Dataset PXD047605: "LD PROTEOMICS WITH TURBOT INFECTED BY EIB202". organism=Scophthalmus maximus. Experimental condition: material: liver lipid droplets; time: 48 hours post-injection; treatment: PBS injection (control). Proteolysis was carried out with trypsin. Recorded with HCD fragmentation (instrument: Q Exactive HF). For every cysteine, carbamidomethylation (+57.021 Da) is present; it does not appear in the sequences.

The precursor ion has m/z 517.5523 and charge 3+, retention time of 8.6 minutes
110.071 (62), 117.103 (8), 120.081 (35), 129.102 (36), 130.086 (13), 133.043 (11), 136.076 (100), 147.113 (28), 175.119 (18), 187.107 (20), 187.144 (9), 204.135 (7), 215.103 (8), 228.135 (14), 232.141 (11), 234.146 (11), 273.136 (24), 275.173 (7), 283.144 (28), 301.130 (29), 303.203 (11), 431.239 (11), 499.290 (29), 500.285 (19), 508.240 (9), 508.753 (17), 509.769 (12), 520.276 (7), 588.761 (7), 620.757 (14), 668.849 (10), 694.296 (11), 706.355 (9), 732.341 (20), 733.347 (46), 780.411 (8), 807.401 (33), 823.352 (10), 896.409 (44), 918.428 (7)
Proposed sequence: YFCNEGYHM(ox)VSK
Posterior probability: 90%
Molecular formula: C68H95N17O21S2 | Precursor error: +1.3 ppm | Matched intensity: 44% | Measured neutral mass: 1549.635 Da | Order not fixed by the main ion series: C3-V10
Interpreted peaks: 110.071: imm(H) | 120.081: imm(F) | 129.102: y1-H2O | 130.086: y1-NH3 | 133.043: imm(C(cam)) | 136.076: imm(Y) | 147.113: y1 | 234.146: y2 | 283.144: a2 | 588.761: y10-CH4SO(2+) | 620.757: y10(2+) | 694.296: y11(2+)